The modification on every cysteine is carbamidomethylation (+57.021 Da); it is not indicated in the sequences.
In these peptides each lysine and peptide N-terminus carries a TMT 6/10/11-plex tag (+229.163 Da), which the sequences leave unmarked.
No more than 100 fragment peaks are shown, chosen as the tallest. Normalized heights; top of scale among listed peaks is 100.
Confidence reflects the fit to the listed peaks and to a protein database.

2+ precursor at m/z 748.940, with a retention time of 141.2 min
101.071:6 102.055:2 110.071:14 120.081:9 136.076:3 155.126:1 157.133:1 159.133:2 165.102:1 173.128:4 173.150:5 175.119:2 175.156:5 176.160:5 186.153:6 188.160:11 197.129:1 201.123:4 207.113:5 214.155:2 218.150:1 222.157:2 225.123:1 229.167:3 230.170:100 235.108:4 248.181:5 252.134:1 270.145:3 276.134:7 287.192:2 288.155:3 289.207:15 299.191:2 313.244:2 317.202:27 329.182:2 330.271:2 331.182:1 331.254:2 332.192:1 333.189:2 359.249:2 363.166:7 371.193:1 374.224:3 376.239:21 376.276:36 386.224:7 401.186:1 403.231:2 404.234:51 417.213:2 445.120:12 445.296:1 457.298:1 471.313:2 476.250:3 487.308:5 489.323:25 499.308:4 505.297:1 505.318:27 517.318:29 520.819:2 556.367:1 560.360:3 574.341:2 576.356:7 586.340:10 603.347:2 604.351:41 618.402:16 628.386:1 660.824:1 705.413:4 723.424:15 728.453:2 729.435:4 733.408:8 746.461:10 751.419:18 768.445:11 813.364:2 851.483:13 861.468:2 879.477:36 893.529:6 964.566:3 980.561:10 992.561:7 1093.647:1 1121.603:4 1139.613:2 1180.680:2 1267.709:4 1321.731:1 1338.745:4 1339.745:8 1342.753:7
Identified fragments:
  376.276 y1
  505.318 y2
  618.402 y3
  746.461 y4
  893.529 y5
  980.561 y6
  1093.647 y7
  1180.680 y8
  317.202 b1
  404.234 b2
  517.318 b3
  604.351 b4
  751.419 b5
  879.477 b6
  992.561 b7
  1121.603 b8
  359.249 y1-NH3
  487.308 y2-H2O
  728.453 y4-H2O
  729.435 y4-NH3
  386.224 b2-H2O
  499.308 b3-H2O
  586.340 b4-H2O
  733.408 b5-H2O
  861.468 b6-H2O
  289.207 a1
  376.239 a2
  489.323 a3
  576.356 a4
  723.424 a5
  851.483 a6
  964.566 a7
  173.128 int(SI-CO)
  201.123 int(SI)
  207.113 int(SF-CO)
  235.108 int(SF)
  270.145 int(SIS-H2O)
  276.134 int(FQ)
  288.155 int(SIS)
  363.166 int(SFQ)
  371.193 int(QIE)
  476.250 int(ISFQ)
  101.071 Q immonium
  102.055 E immonium
  120.081 F immonium
  230.170 cleaved tag
Hits: {"SSISFQIEK": "confident, 99%"}
Modified residues: only the fixed ones
Chemical formula: C62[13C]8H115N13[15N]2O20
Organism: Homo sapiens
Observed mass: 1495.865 Da
Termini: one end was not made by the enzyme
Order taken from the database: none

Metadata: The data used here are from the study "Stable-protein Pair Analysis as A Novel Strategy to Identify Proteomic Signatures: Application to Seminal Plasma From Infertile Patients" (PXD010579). Material from Homo sapiens was analysed. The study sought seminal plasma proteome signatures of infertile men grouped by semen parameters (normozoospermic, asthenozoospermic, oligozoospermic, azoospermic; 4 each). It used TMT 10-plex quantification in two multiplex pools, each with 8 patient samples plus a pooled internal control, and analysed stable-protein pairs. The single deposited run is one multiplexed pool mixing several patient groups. Experimental condition: material: seminal plasma. Digest: trypsin. Run on LTQ Orbitrap Velos, fragmented with HCD.